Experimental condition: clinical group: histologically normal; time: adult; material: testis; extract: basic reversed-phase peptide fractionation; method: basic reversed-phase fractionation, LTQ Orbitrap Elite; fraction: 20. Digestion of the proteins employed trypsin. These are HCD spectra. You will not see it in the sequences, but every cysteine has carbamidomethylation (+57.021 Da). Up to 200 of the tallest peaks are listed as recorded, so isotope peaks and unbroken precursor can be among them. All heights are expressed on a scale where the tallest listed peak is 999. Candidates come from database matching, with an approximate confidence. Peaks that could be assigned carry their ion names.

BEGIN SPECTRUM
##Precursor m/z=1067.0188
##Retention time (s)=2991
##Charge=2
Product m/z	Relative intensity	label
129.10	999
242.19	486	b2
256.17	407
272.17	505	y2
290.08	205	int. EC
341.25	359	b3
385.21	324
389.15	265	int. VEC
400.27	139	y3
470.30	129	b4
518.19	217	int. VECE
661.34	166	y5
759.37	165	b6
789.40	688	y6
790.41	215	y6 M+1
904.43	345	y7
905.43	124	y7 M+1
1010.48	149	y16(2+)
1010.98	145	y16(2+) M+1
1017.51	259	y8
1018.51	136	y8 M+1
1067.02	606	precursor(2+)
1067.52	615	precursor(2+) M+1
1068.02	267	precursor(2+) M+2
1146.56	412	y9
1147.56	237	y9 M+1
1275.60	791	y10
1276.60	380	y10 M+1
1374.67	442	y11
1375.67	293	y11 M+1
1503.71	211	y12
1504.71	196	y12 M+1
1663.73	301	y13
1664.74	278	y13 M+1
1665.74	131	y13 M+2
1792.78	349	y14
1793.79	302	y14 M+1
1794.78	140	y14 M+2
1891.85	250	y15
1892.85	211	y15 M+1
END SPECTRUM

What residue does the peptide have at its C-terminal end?
R (arginine).

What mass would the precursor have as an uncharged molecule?
Neutral mass = 2 × (m/z − 1.00728) = 2132.023 Da.

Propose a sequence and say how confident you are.
IKVECEVEEIDQCTKPR
Probability: 99%

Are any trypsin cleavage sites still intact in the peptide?
The enzyme failed to cut after K2, giving a count of 1.